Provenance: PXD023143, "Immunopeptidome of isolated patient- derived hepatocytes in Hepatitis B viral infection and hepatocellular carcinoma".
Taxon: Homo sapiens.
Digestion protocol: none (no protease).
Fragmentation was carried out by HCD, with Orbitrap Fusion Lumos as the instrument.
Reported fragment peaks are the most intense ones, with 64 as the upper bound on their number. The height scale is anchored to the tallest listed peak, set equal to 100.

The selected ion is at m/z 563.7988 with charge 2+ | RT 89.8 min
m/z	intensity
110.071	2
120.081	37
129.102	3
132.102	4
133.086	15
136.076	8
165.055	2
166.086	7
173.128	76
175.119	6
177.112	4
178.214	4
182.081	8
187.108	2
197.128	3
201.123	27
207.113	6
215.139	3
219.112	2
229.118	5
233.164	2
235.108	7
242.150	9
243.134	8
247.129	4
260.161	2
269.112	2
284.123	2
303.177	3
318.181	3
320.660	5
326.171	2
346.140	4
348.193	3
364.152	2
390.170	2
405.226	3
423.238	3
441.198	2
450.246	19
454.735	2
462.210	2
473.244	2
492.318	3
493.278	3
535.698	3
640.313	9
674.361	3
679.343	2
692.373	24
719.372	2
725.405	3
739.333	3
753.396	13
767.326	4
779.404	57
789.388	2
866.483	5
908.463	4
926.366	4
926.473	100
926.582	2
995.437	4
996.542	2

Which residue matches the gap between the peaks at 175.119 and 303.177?
The gap amounts to 128.058; the matching residue is glutamine (Q) at residue mass 128.059.

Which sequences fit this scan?
* SIFSEIFQR | 0.99

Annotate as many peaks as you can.
120.081 Imm-F | 173.128 a2 | 175.119 y1 | 201.123 b2 | 207.113 int. FS-CO | 215.139 int. EI-CO | 235.108 int. FS | 243.134 int. EI | 303.177 y2 | 346.140 int. FSE-H2O | 348.193 b3 | 364.152 int. FSE | 450.246 y3 | 454.735 y7-H2O 2+ | 674.361 y5-H2O | 692.373 y5 | 779.404 y6 | 908.463 y7-H2O | 926.473 y7

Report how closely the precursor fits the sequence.
m/z (calc) = 563.7982; error = +1.1 ppm.